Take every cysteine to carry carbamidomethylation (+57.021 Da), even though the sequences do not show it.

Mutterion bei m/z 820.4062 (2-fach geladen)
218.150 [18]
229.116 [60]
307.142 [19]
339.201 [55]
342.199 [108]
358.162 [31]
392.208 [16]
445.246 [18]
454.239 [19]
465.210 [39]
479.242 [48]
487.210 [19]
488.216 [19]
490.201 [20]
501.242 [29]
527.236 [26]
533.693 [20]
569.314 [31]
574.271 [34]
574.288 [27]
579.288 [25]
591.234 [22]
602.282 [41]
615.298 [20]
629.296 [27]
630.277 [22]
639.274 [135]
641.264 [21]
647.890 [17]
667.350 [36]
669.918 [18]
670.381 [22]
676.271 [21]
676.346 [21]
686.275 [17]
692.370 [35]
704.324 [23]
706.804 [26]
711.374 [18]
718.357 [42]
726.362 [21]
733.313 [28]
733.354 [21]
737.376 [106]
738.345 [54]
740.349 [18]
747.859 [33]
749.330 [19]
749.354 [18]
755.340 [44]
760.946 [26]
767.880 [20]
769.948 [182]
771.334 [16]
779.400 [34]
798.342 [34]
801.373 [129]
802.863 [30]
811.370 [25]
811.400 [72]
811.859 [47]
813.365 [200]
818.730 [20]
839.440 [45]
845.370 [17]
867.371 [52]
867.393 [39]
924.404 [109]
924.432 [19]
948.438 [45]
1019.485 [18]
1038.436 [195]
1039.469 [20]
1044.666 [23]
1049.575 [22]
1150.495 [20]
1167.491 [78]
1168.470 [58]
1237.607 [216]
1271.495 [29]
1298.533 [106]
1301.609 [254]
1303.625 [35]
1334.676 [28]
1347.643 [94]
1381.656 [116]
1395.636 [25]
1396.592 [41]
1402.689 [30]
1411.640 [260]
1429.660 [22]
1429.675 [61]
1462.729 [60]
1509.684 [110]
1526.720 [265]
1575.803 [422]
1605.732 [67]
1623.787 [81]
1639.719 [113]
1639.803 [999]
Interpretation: LPQPGQAFPLM[Oxidation]HCK 99%
Precursor mass error: -2.0 ppm; Matched intensity: 41%; Cleavages seen: 10 of 13; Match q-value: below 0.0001; Measured neutral mass: 1638.798 Da; Stretches of unproven order: P4-G5, M11-H12, C13-K14
Assigned peaks:
307.142,y2
339.201,b3
501.242,internal-PGQAF
527.236,y4-CH4SO
574.271,y9²⁺
579.288,internal-PQPGQA
591.234,y4
692.370,b7
704.324,y5
737.376,y6-CH4SO
738.345,b13-H2O²⁺
801.373,y6
811.400,p-H2O²⁺
839.440,b8
948.438,y7
1019.485,y8
1049.575,b10
1237.607,y11-CH4SO
1301.609,y11
1429.675,y12
1462.729,y13-CH4SO
1509.684,y13-NH3
1526.720,y13
1639.803,p
Further peaks fit a co-eluting peptide: VELMENGEVCSSASK (2+, m/z 820.37): b2 229.116, b3 342.199, y5 479.242, b5 602.282, y6 639.274, y9 924.404, y11 1167.491, y12 1298.533

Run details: The digestion used trypsin. The data come from timsTOF Pro.